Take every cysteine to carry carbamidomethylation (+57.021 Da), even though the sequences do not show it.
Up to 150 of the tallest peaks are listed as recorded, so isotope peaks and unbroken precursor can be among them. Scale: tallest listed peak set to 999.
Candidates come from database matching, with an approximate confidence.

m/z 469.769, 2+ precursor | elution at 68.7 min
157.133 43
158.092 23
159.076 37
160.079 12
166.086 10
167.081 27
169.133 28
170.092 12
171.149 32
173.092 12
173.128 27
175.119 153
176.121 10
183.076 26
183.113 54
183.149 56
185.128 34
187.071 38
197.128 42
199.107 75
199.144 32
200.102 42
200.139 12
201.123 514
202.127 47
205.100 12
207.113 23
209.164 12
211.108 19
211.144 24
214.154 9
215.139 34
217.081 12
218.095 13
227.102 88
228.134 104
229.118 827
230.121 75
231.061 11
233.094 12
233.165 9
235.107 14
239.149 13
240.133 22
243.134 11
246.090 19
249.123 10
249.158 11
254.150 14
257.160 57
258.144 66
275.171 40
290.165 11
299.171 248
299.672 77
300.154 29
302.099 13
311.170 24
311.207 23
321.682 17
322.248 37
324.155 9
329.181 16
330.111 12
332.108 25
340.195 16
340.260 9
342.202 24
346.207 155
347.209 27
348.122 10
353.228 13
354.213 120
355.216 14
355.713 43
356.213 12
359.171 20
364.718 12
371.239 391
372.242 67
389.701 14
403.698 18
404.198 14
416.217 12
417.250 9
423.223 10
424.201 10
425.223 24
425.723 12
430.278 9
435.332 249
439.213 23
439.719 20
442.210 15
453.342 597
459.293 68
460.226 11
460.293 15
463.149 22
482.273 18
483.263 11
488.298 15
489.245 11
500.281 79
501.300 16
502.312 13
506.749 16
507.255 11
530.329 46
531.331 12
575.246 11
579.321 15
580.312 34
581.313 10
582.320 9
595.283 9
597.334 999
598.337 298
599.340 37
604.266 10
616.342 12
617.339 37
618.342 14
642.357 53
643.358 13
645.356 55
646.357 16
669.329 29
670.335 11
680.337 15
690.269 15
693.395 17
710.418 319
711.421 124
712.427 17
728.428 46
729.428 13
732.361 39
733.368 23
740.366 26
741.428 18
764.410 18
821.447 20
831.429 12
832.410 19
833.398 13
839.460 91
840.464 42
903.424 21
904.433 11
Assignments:
597.334,y5
229.118,b2
201.123,a2
371.239,y3
710.418,y6
598.337,y5 M+1
299.171,y5++
175.119,y1
711.421,y6 M+1
354.213,y3-NH3
839.460,y7
227.102,internal PE
500.281,y4
299.672,y5++ M+1
230.121,b2 M+1
199.107,internal PE-CO
372.242,y3 M+1
257.160,y2-NH3
183.149,internal LP-CO
202.127,a2 M+1
355.713,y6++
840.464,y7 M+1
197.128,internal PV
599.340,y5 M+2
215.139,internal EL-CO
580.312,y5-NH3
169.133,internal PV-CO
342.202,b3
211.144,internal LP
158.092,y1-NH3
821.447,y7-H2O
211.108,b2-H2O
764.410,b7
482.273,y4-H2O
693.395,y6-NH3
712.427,y6 M+2
579.321,y5-H2O
355.216,y3-NH3 M+1
353.228,y3-H2O
356.213,y6++ M+1
243.134,internal EL
290.165,y5-H2O++
423.223,internal PEPV
176.121,y1 M+1
581.313,y5-NH3 M+1
324.155,internal PEP
Top hit: VELPEPVR 99%
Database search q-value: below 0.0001; Protein match: Oligopeptide/dipeptide ABC transporter, ATP-binding protein (SPO3777, Q5LLY8); Residues: 311-318; Neutral mass: 937.523 Da; Order not shown by the fragments: P6-V7

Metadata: Species listed for the study: Alteromonas macleodii and Ruegeria pomeroyi DSS-3. Sample details: strain: DSS-3; material: cells; medium: acetate. Proteolysis was carried out with trypsin. Data acquired on Orbitrap Fusion.